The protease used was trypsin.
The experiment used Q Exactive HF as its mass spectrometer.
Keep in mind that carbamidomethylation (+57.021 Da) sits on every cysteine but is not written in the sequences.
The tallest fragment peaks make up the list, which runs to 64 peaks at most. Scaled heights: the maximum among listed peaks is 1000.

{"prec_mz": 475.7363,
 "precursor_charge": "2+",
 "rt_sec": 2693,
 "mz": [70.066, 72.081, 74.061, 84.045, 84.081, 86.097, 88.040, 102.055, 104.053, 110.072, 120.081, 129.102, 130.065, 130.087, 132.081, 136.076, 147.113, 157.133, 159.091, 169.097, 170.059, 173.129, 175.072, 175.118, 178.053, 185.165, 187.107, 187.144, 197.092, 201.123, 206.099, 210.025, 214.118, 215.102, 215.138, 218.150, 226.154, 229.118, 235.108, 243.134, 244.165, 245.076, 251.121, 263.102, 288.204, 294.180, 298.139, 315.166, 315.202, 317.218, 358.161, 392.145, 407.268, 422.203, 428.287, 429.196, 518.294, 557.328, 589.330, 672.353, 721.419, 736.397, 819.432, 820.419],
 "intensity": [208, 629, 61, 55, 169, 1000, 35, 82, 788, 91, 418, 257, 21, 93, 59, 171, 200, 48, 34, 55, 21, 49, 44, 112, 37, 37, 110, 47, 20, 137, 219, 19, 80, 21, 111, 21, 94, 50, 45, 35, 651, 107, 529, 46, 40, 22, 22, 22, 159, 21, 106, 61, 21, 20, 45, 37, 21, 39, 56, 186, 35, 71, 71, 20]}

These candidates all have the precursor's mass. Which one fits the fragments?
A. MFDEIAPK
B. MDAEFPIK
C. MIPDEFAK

Best fit: A
Matched ions (b and y): 6 for A, 2 for B and 3 for C.

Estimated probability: 99%
Assignments:
m/z 70.07: imm(P)
m/z 84.05: imm(E-H2O)
m/z 84.08: imm(K-NH3)
m/z 86.10: imm(L/I)
m/z 88.04: imm(D)
m/z 102.06: imm(E)
m/z 104.05: imm(M)
m/z 120.08: imm(F)
m/z 129.10: y1-H2O
m/z 130.09: y1-NH3
m/z 147.11: y1
m/z 169.10: int(AP)
m/z 215.14: int(EI-CO)
m/z 226.15: y2-H2O
m/z 235.11: int(FD-CO)
m/z 243.13: int(EI)
m/z 244.17: y2
m/z 245.08: int(DE)
m/z 251.12: a2
m/z 263.10: int(FD)
m/z 315.20: y3
m/z 358.16: int(DEI)
m/z 392.15: int(FDE)
m/z 428.29: y4
m/z 429.20: int(DEIA)
m/z 557.33: y5
m/z 672.35: y6